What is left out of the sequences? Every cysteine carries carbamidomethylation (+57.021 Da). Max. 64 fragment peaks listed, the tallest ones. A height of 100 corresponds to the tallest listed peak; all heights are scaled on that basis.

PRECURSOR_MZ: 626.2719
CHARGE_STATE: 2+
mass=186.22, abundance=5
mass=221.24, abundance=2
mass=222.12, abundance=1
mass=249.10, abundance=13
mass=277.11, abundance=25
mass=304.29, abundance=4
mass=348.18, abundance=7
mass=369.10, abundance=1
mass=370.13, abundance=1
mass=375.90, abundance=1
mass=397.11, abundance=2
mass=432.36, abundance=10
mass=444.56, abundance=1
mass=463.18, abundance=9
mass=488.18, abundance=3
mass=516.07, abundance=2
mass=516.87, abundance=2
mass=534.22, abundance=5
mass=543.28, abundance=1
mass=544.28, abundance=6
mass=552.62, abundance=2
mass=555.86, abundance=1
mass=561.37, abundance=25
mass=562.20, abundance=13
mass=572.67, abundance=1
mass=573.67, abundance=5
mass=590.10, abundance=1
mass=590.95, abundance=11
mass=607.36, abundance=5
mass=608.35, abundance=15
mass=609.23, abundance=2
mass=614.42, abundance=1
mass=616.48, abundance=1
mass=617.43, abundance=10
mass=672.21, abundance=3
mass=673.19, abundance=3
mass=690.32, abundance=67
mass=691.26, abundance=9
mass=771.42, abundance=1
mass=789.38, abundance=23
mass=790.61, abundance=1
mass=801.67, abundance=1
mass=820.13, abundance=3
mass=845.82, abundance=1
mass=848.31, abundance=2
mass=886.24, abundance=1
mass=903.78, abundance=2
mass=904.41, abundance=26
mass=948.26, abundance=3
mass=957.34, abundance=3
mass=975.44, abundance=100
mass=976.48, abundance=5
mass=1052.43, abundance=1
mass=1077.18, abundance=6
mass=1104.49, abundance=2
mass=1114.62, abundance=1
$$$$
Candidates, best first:
1. FEADVEEQER, 99%
Molecular formula: C52H78N14O22; Precursor mass error: -9.8 ppm; Intensity explained: 74%; Bonds covered: 7 of 9; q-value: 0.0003; Observed mass: 1250.529 Da
Peak assignments:
a2 249.10
b2 277.11
y2 304.29
b3 348.18
y3 432.36
b4 463.18
y8^2+ 488.18
a5 534.22
y4 561.37
prec-18^2+ 617.43
y5-18 672.21
y5 690.32
y6 789.38
y7 904.41
b8 948.26
y8-18 957.34
y8 975.44
y8 13C 976.48

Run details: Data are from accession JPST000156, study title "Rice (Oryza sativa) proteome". Sample origin: Oryza sativa. Sample conditions: material: undifferentiated cultured cells; extract: tryptic digest; fraction: IEF fraction 1. Peptides were produced with trypsin as the protease. Instrument for these spectra: LTQ Orbitrap. The fragment scans are low resolution (about ±0.5 m/z).